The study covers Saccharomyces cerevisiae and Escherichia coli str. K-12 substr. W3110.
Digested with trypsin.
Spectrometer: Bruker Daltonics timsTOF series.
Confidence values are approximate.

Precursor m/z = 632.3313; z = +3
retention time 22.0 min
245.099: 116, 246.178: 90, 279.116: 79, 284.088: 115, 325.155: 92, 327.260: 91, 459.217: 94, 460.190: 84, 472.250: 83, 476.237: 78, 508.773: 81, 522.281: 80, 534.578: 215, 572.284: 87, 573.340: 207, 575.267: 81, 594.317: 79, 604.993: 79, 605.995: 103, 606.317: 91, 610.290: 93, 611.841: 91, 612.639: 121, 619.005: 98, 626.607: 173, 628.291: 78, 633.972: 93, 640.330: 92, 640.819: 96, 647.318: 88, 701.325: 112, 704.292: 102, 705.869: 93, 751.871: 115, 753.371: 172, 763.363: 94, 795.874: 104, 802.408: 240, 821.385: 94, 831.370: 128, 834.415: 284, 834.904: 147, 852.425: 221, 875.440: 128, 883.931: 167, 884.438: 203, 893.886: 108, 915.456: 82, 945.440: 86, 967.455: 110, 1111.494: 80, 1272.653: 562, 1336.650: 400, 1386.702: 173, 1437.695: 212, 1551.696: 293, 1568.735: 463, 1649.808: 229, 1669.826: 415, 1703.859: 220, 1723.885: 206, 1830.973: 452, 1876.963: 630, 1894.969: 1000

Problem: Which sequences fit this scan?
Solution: KVVMTGPSKDNTPM(+15.99)FVK
Confidence: high

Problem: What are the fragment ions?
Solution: 246.178 [y2], 459.217 [KDNT internal], 522.281 [b10^2+], 573.340 [y5-CH4SO], 640.330 [y11^2+], 751.871 [b14^2+], 802.408 [y15-CH4SO^2+], 834.415 [y15^2+], 852.425 [y7], 875.440 [y16-NH3^2+], 883.931 [y16^2+], 884.438 [y16^2+ 13C], 967.455 [y8], 1272.653 [y12-CH4SO], 1336.650 [y12], 1437.695 [y13], 1551.696 [y14-NH3], 1568.735 [y14], 1649.808 [b15], 1894.969 [p]

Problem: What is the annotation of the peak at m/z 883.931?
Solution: m/z 883.931 is y16^2+: the last 16 residues (VVMTGPSKDNTPMFVK), charge 2+.

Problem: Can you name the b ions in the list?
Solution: b10, b14 and b15.

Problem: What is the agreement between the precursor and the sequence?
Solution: The theoretical value, m/z 632.3304, yields a relative error of +1.5 ppm.